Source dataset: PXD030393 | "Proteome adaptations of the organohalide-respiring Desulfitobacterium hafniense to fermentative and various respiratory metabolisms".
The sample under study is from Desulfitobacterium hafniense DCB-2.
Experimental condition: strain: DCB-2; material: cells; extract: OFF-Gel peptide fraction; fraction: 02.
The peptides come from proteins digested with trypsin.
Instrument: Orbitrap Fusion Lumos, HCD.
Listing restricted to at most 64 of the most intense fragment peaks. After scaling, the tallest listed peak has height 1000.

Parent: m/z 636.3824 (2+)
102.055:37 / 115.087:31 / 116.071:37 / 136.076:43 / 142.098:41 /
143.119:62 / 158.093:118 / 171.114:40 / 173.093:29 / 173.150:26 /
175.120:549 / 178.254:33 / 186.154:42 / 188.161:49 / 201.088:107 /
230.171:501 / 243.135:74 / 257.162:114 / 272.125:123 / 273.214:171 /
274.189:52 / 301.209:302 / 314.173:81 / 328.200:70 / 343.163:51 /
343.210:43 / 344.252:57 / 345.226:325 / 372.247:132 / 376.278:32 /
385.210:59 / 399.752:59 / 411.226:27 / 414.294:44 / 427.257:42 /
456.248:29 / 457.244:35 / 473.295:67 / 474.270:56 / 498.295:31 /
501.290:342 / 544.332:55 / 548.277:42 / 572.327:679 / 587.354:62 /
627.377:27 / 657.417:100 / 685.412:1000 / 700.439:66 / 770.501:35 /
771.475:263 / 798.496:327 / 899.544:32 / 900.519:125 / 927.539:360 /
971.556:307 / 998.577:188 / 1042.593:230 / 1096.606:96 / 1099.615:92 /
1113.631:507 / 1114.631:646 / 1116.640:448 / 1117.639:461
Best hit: [TMT6plex]-AAEALIEAVR
P(correct): 0.99
Elemental formula: C53[13C]4H99N14[15N]O17
Calculated mass: 1270.7448 Da
Precursor error: +4.3 ppm
Explained intensity: 70%
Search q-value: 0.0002
Source protein: Monogalactosyldiacylglycerol synthase (Dhaf_4379, B8FVI2)
Organism: Desulfitobacterium hafniense
Neutral mass: 1270.750 Da
Order not fixed by the main ion series: none
Peak identities: imm. E = 102.055, int AV-CO = 143.119, y(1)-NH3 = 158.093, int AV = 171.114, int AE-CO = 173.093, y(1) = 175.120, int AE = 201.088, whole tag = 230.171, int IE = 243.135, y(2)-NH3 = 257.162, int AEA = 272.125, a(1) = 273.214, y(2) = 274.189, b(1) = 301.209, int EAL = 314.173, y(3)-NH3 = 328.200, a(2) = 344.252, y(3) = 345.226, b(2) = 372.247, int AEAL = 385.210, int EALI = 427.257, y(4)-NH3 = 457.244, a(3) = 473.295, y(4) = 474.270, b(3) = 501.290, a(4) = 544.332, b(4) = 572.327, y(5) = 587.354, prec-H2O++ = 627.377, a(5) = 657.417, b(5) = 685.412, y(6) = 700.439, a(6) = 770.501, y(7) = 771.475, b(6) = 798.496, a(7) = 899.544, y(8) = 900.519, b(7) = 927.539, y(9) = 971.556, b(8) = 998.577